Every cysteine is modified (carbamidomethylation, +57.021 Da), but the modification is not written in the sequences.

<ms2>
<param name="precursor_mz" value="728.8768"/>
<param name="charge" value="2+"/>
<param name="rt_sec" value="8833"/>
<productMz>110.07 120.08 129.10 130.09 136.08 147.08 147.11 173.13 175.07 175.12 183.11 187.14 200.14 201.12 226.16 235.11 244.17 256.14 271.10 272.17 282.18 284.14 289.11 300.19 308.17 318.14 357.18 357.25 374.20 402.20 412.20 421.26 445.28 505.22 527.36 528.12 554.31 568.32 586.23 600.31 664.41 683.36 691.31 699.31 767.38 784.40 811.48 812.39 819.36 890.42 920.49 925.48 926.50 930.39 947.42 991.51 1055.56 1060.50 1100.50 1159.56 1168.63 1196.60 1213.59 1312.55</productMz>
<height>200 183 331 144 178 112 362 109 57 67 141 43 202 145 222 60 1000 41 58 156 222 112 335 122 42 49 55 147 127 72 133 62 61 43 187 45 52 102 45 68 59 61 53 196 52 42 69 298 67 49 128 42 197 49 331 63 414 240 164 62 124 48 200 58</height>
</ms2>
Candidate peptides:
  SSNIEDFHGLLPK: 99%
Calculated monoisotopic mass: 1455.7358 Da; Share of listed intensity explained: 55%; Precursor neutral mass: 1455.739 Da; Residues whose order the peaks leave open: G9-L10
Labelled peaks: 110.07 (imm(H)) | 120.08 (imm(F)) | 129.10 (y1-H2O) | 130.09 (y1-NH3) | 147.08 (a2) | 147.11 (y1) | 175.07 (b2) | 226.16 (y2-H2O) | 244.17 (y2) | 271.10 (b3-H2O) | 289.11 (b3) | 308.17 (int HGL) | 357.18 (int NIE) | 357.25 (y3) | 374.20 (a4) | 402.20 (b4) | 421.26 (int HGLL) | 527.36 (y5) | 664.41 (y6) | 811.48 (y7) | 926.50 (y8) | 930.39 (b8) | 1055.56 (y9) | 1100.50 (b10) | 1168.63 (y10) | 1213.59 (b11)

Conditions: The sample originates from Homo sapiens. The sample: strain: HEK293T; material: cells; method: Q Exactive, data-dependent MS/MS. These are HCD spectra.